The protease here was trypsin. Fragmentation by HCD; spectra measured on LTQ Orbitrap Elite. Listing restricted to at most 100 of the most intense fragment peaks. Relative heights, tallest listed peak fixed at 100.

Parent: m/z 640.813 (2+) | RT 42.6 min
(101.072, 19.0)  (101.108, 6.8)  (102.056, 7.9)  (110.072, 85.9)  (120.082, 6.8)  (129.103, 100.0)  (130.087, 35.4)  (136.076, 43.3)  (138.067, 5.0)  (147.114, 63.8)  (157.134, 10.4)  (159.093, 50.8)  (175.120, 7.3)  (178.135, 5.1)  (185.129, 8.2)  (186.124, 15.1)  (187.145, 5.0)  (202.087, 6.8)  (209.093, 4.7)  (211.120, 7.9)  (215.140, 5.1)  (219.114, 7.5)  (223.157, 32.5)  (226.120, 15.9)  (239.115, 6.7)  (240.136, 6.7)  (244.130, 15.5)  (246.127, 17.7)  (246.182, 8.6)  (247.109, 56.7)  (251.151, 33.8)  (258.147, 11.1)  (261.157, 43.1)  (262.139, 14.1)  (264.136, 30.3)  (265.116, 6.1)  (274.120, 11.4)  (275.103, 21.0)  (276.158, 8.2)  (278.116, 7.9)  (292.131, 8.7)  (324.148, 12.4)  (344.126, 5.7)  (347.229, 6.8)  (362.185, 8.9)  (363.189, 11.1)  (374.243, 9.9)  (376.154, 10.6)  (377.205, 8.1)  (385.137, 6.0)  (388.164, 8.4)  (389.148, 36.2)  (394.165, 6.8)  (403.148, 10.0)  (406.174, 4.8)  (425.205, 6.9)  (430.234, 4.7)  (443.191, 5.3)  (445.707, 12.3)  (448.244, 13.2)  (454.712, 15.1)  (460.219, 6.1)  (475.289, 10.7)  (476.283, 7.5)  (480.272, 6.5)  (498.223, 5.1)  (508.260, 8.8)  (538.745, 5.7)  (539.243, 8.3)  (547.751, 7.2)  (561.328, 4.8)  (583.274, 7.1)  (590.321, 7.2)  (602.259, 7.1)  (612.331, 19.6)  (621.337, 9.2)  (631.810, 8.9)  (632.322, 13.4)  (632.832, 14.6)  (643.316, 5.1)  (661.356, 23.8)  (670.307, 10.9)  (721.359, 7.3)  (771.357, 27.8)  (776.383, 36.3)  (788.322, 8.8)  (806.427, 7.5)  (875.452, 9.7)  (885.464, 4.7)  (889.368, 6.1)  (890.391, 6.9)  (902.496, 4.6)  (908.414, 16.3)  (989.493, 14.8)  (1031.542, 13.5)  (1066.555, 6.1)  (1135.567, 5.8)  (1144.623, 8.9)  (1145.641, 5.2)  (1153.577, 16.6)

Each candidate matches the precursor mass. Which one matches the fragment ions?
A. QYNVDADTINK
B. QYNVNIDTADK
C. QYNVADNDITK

A fits best.

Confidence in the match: 0.99
Matched peaks: a_1 = 101.07, imm(K) = 101.11, y_1-H2O = 129.10, y_1-NH3 = 130.09, imm(Y) = 136.08, y_1 = 147.11, y_2-NH3 = 244.13, y_2 = 261.16, a_2 = 264.14, b_2-H2O = 274.12, b_2-NH3 = 275.10, b_2 = 292.13, y_3 = 374.24, b_3-H2O = 388.16, b_3-NH3 = 389.15, int DADT = 403.15, b_3 = 406.17, y_4 = 475.29, y_5 = 590.32, b_5-H2O = 602.26, precursor-H2O²⁺ = 631.81, y_6 = 661.36, y_7 = 776.38, b_7-H2O = 788.32, y_8 = 875.45, b_8-H2O = 889.37, y_9 = 989.49
Likely also present: KSDYNLIATEK/2 at m/z 641.34, with y_2 = 276.16, y_3 = 377.21, y_4 = 448.24, y_5 = 561.33, b_6 = 721.36, y_9 = 1066.56, b_10 = 1135.57, y_10 = 1153.58